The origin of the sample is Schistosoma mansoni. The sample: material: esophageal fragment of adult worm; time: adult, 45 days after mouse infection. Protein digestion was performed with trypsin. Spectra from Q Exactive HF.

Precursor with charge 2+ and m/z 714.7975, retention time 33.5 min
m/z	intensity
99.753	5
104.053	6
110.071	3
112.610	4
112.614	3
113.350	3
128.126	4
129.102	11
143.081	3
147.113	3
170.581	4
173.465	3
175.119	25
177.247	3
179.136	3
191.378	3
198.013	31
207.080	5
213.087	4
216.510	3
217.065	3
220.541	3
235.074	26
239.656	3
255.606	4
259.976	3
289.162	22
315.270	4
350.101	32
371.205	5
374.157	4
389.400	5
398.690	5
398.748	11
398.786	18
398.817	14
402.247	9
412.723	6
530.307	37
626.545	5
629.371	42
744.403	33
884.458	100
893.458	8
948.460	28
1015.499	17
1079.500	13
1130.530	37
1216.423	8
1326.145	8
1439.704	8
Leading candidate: M(+15.99)SDMGM(+15.99)DVQINR
Match probability: 0.98
Chemical formula: C54H93N17O22S3; Error: -2.7 ppm; Matched intensity: 67%; Cleavages seen: 9 of 11; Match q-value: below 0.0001; Neutral mass: 1427.580 Da
Marked peaks:
- 104.053: M immonium
- 175.119: y1
- 207.080: a2
- 217.065: b2-H2O
- 235.074: b2
- 289.162: y2
- 350.101: b3
- 402.247: y3
- 530.307: y4
- 629.371: y5
- 744.403: y6
- 884.458: y8-CH4SO
- 948.460: y8
- 1015.499: y9-CH4SO
- 1079.500: y9
- 1130.530: y10-CH4SO